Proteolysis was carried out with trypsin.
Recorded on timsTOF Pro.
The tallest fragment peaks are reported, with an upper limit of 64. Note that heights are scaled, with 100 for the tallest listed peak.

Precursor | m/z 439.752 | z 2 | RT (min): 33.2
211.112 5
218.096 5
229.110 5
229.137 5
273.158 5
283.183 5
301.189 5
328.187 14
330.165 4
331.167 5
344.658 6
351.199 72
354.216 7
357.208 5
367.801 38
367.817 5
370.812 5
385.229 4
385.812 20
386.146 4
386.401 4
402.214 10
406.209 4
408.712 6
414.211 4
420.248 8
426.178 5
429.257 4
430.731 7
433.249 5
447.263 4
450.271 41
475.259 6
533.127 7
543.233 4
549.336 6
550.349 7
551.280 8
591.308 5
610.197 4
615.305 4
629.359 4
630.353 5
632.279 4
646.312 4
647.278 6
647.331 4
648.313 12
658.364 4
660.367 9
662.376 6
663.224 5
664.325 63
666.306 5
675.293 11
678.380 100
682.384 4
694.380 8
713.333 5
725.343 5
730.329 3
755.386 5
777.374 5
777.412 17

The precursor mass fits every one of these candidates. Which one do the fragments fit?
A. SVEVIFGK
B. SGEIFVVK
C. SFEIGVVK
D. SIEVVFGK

D, namely SIEVVFGK. How many b and y ions match? 1 for A, 0 for B, 0 for C and 5 for D.

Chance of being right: 98%
Peak identities: 351.199 = y3 +FGK, 450.271 = y4 +V, 549.336 = y5 +V, 678.380 = y6 +E, 330.165 = b3 +SIE, 433.249 = y4-NH3, 660.367 = y6-H2O, 328.187 = int. EVV